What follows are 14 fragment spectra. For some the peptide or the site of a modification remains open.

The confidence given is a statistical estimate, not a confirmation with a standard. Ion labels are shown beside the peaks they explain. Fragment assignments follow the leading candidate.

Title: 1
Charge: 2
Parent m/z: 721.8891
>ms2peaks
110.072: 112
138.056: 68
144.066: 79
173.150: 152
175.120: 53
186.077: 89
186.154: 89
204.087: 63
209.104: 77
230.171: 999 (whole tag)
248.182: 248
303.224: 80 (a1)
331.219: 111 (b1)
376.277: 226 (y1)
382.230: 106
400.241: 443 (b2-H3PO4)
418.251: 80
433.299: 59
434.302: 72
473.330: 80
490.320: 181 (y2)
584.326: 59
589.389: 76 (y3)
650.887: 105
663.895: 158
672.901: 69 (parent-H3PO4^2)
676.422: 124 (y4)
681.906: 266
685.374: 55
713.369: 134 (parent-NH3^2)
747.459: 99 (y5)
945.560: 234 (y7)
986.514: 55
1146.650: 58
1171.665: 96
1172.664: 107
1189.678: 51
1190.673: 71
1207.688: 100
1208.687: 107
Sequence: [TMT6plex]-TS[Phospho]PTASVNK[TMT6plex] (0.95)
Elemental formula: C53[13C]8H106N13[15N]2O22P
Source protein: Soluble lamin-associated protein of 75 kDa (Fam169a, Q5XG69)
Neutral mass: 1441.764 Da

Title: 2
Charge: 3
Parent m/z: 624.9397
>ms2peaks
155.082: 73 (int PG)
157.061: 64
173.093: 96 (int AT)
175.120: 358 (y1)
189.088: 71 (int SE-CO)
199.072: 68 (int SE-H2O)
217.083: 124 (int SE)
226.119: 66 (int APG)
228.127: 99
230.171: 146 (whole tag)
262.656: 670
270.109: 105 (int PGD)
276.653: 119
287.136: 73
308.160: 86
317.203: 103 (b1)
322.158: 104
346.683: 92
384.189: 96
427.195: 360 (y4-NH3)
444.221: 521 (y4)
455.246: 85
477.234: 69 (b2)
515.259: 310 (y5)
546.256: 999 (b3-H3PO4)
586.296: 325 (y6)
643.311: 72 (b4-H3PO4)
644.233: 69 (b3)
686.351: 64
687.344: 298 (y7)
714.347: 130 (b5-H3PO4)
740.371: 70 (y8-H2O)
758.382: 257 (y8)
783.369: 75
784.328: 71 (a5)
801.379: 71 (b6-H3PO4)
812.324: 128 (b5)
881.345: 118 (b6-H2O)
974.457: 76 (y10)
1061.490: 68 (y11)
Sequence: [TMT6plex]-SC[Carbamidomethyl]S[Phospho]PASSEATAAPGDR (0.99)
Elemental formula: C68[13C]4H119N21[15N]O32PS
Source protein: Motor neuron and pancreas homeobox protein 1 (Mnx1, Q9QZW9)
Neutral mass: 1871.797 Da

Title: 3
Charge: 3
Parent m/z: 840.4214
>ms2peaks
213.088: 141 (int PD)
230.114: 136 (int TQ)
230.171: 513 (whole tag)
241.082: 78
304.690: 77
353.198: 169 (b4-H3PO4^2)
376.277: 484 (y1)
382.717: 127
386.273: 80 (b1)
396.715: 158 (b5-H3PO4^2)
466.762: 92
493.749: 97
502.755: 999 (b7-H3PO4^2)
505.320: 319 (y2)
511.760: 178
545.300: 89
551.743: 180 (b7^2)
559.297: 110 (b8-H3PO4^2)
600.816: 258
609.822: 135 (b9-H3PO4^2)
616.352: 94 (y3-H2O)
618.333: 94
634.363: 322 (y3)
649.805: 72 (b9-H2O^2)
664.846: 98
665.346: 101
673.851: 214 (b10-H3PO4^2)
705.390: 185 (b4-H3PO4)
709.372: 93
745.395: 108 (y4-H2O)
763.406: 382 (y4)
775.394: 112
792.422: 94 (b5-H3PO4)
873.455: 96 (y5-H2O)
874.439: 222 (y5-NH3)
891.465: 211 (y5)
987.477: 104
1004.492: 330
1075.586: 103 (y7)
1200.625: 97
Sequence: [TMT6plex]-RSYS[Phospho]SPDITQALQEEEK[TMT6plex] (0.65); else [TMT6plex]-RS[Phospho]YSSPDITQALQEEEK[TMT6plex] (0.20); else [TMT6plex]-RSYSS[Phospho]PDITQALQEEEK[TMT6plex] (0.15)
The doubt is over which residue is modified.
Source protein: Ubiquitin carboxyl-terminal hydrolase 8 (Usp8, Q80U87)
Neutral mass: 2518.242 Da

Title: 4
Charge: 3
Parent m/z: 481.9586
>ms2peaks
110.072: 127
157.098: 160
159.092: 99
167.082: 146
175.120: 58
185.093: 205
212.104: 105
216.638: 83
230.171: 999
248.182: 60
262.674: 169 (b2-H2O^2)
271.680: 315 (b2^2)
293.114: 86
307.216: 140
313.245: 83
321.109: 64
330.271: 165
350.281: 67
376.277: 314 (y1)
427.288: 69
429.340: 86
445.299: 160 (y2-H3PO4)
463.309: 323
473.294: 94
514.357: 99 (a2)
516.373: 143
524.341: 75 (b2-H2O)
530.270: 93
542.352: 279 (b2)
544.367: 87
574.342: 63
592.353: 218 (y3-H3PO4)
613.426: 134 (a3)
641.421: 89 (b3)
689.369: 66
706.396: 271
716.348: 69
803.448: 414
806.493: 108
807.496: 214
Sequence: [TMT6plex]-RRVLFS[Phospho]K[TMT6plex] (0.99)
Elemental formula: C57[13C]8H113N16[15N]2O16P
Neutral mass: 1442.854 Da

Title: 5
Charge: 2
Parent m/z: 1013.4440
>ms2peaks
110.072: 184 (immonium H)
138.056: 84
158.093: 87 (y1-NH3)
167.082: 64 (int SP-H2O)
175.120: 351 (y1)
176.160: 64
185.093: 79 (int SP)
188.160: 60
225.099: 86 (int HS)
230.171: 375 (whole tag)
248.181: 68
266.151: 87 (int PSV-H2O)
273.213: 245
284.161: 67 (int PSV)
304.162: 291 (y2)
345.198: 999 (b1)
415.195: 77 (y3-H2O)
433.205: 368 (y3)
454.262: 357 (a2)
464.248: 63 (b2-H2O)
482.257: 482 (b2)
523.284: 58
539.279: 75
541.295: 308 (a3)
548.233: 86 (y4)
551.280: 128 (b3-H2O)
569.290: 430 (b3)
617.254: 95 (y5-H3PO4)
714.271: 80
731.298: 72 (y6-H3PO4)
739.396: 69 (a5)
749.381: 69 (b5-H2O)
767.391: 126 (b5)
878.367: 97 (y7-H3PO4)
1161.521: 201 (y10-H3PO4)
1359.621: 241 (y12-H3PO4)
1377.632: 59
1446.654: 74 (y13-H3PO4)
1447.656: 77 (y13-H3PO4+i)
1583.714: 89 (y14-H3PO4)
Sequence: [TMT6plex]-DHSPTPSVFNS[Phospho]DEER (0.98)
Elemental formula: C79[13C]4H126N22[15N]O34P
Source protein: Pre-mRNA 3'-end-processing factor FIP1 (Fip1l1, Q9D824)
Neutral mass: 2024.873 Da

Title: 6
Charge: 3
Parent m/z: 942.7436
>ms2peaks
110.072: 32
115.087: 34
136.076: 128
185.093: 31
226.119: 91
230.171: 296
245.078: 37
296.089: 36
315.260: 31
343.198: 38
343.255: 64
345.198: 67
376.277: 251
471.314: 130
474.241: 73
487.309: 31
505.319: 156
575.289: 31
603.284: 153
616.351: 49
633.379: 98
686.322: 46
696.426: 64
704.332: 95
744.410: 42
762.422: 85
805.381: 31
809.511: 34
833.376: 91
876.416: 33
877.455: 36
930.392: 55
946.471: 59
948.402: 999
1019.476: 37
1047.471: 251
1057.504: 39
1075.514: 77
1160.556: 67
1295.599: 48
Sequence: none found
Neutral mass: 2825.209 Da

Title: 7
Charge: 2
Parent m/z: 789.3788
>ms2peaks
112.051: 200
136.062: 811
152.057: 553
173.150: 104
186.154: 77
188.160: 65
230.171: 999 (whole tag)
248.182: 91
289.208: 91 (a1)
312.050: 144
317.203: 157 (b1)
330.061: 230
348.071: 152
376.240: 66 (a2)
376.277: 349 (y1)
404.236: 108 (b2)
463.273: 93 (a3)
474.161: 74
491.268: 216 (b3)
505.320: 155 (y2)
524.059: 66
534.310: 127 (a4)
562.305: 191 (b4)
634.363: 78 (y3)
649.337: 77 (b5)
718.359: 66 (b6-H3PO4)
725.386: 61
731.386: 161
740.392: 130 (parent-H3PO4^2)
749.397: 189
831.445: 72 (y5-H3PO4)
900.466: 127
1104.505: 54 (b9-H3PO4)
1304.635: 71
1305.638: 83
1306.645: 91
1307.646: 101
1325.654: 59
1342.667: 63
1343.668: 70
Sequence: [TMT6plex]-SSSASS[Phospho]QEEK[TMT6plex] (0.98)
Elemental formula: C55[13C]8H107N14[15N]2O28P
Source protein: Tuberin (Tsc2, Q61037)
Neutral mass: 1576.743 Da

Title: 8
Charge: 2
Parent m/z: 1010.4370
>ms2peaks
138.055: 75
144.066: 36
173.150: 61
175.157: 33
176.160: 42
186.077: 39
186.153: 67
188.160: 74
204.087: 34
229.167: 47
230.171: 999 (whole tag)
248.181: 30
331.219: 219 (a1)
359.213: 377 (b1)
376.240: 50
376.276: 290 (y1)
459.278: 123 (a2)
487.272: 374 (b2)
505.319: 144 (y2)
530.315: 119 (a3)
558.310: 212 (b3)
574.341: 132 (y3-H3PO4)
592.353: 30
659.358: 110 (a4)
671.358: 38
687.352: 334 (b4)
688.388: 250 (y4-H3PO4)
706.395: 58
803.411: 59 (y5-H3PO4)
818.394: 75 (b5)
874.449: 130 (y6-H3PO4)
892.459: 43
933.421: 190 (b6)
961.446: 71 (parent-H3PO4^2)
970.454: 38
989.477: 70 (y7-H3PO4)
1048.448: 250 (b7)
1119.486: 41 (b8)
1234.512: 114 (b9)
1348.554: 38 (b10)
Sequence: [TMT6plex]-EQAEMDDADNS[Phospho]EK[TMT6plex] (0.99)
Elemental formula: C72[13C]8H129N18[15N]2O36PS
Source protein: Serine/threonine-protein kinase PRP4 homolog (Prp4k, Q61136)
Neutral mass: 2018.859 Da

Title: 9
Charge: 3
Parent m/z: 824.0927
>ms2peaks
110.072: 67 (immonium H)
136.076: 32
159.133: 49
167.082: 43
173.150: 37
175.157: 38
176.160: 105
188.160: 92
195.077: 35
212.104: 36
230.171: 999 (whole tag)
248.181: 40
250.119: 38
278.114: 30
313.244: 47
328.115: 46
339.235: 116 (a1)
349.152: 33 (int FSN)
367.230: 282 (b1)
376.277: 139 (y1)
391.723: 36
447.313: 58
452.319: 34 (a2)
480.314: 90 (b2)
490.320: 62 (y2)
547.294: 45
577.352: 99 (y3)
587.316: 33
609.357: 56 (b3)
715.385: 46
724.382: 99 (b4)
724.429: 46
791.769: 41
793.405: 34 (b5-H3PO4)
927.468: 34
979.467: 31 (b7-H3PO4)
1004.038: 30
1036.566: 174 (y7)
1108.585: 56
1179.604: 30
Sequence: [TMT6plex]-HIEDS[Phospho]GEK[TMT6plex]PNTFSNK[TMT6plex] (0.98)
Elemental formula: C96[13C]12H172N24[15N]3O36P
Source protein: Secretogranin-1 (Chgb, P16014)
Neutral mass: 2469.256 Da

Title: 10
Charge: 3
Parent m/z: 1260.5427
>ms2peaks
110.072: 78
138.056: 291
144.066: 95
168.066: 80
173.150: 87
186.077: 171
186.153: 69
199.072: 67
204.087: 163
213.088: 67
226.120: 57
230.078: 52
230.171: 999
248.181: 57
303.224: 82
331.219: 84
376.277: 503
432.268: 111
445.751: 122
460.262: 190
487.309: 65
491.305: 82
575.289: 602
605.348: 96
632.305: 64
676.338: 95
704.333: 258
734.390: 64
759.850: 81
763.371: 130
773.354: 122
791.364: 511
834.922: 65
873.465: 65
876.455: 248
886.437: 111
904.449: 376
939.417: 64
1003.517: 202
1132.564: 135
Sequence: no reliable match
Neutral mass: 3778.606 Da

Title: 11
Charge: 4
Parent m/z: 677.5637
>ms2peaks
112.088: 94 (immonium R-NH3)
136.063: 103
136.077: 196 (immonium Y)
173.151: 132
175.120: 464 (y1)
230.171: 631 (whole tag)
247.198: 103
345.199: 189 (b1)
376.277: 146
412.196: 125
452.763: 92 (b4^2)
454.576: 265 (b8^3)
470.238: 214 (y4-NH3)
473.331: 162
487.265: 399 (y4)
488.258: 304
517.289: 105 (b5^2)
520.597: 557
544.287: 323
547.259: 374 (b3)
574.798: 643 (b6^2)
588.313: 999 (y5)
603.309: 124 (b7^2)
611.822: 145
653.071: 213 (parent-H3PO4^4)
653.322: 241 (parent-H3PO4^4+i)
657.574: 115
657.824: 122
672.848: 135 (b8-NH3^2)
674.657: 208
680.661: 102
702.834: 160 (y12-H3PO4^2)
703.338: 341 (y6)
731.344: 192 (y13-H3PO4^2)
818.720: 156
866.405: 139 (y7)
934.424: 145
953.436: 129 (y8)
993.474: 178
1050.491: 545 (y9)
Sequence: [TMT6plex]-DSDK[TMT6plex]EDGRES[Phospho]PSYDTPSQR (0.99)
Elemental formula: C102[13C]8H174N29[15N]2O46P
Source protein: Sodium bicarbonate cotransporter 3 (Slc4a7, Q8BTY2)
Neutral mass: 2706.226 Da

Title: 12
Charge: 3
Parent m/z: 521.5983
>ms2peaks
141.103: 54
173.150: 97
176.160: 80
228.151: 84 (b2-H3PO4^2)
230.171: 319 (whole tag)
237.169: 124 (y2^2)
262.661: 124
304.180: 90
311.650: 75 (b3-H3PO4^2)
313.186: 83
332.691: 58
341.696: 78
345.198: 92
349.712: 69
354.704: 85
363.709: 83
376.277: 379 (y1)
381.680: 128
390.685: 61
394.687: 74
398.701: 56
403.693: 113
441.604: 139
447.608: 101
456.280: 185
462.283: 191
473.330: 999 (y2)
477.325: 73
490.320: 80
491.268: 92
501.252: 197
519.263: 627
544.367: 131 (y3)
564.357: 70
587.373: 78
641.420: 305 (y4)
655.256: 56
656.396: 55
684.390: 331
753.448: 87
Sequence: [TMT6plex]-S[Phospho]RS[Phospho]TTPAPK[TMT6plex] (0.40); else [TMT6plex]-S[Phospho]RSTT[Phospho]PAPK[TMT6plex] (0.25); else [TMT6plex]-SRS[Phospho]TT[Phospho]PAPK[TMT6plex] (0.15); else [TMT6plex]-SRST[Phospho]T[Phospho]PAPK[TMT6plex] (0.10)
The doubt is over which residue is modified.
Source protein: Serine/arginine repetitive matrix protein 2 (Srrm2, Q8BTI8)
Neutral mass: 1561.773 Da

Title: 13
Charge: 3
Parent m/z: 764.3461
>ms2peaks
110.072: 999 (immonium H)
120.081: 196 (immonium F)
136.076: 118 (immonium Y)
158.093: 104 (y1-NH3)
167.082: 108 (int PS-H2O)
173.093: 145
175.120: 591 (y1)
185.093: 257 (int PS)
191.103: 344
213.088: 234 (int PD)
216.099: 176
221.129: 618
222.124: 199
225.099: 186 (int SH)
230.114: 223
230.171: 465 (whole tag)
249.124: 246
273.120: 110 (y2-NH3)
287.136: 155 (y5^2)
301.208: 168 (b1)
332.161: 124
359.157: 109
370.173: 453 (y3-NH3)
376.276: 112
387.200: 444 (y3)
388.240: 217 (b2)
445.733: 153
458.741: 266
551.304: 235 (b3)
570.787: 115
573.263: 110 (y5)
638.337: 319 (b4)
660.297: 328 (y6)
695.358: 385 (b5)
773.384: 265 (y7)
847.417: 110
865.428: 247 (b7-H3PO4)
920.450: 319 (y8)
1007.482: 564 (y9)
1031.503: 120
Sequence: [TMT6plex]-ASYSGTS[Phospho]PSHSFISGEPDR (0.65); else [TMT6plex]-ASYSGTSPS[Phospho]HSFISGEPDR (0.25); else [TMT6plex]-ASYSGT[Phospho]SPSHSFISGEPDR (0.05)
The doubt is over which residue is modified.
Source protein: Pleckstrin homology-like domain family B member 2 (Phldb2, Q8K1N2)
Neutral mass: 2290.016 Da

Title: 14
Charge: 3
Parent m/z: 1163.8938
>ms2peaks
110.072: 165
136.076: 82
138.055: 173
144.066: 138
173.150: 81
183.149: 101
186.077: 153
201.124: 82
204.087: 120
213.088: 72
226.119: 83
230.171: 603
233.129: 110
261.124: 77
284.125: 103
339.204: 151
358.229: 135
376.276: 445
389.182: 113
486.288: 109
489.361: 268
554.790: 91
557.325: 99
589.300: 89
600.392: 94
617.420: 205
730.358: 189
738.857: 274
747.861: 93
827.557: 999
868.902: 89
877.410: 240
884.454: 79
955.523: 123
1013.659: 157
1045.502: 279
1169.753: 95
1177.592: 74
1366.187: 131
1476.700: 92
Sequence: no reliable match
Neutral mass: 3488.660 Da

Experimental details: Derived from Mus musculus. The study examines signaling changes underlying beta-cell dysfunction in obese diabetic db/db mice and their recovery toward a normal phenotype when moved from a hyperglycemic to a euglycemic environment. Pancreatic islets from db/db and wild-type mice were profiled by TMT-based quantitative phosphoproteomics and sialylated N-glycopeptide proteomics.